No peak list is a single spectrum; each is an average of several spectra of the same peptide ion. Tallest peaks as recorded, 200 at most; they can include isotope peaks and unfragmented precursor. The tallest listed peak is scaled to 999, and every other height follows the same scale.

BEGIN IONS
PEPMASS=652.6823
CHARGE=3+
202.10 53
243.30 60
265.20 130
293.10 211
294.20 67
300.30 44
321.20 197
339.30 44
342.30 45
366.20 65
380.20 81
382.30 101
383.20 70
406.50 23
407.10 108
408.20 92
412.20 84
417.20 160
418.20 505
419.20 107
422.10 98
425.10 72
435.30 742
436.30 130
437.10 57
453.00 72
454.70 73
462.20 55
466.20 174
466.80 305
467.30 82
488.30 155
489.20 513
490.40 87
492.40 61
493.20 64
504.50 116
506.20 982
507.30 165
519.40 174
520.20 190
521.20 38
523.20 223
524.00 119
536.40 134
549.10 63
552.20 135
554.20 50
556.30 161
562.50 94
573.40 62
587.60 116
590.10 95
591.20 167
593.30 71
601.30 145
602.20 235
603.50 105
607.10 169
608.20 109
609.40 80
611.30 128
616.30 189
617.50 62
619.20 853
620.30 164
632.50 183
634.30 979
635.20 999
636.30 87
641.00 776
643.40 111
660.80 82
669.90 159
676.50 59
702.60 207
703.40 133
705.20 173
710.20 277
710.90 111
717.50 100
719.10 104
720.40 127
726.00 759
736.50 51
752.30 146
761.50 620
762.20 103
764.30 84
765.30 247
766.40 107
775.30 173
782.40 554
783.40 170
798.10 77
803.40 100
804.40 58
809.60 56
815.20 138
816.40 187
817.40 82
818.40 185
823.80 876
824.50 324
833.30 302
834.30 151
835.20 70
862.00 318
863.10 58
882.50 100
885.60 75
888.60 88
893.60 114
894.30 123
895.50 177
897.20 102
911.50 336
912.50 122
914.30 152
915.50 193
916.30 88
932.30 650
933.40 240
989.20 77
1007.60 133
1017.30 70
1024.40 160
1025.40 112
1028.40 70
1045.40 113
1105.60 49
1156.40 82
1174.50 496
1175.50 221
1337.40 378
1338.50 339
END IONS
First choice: YENIVTLVLEYLANSSK
Confidence in the match: 99%
Also possible: -
Explained intensity: 45%
Backbone bonds with an ion: 13 of 16
Protein: Pre-rRNA-processing protein rix1 (rix1, P87243)
Protein's organism: Schizosaccharomyces pombe
Fragment annotation:
b2	293.10
y3	321.20
b3	407.10
y4	435.30
y4 iso1	436.30
b8(2+)	466.80
y5	506.20
y5 iso1	507.30
b4	520.20
b4 iso1	521.20
b9(2+)	523.20
y10(2+)	562.50
b10(2+)	587.60
y6-H2O or b5-H2O	601.30
b5-NH3 or y6-NH3	602.20
y6 or b5	619.20
y13(2+)	719.10
b6	720.40
b12(2+)	726.00
b13(2+)	761.50
y7-H2O	764.30
y7-NH3	765.30
y7-NH3 iso1	766.40
y14(2+)	775.30
y7	782.40
y7 iso1	783.40
b14(2+)	818.40
b7	833.30
b7 iso1	834.30
b15(2+)	862.00
y16(2+)	897.20
y8	911.50
y8 iso1	912.50
b8	932.30
b8 iso1	933.40
y9	1024.40
y9 iso1	1025.40
b9-NH3	1028.40
b9	1045.40
b10	1174.50
b10 iso1	1175.50
b11 or y12	1337.40

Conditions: Species sampled: Schizosaccharomyces pombe. How were the ions fragmented? By CID. MS2 resolution: low (0.5 m/z tolerance).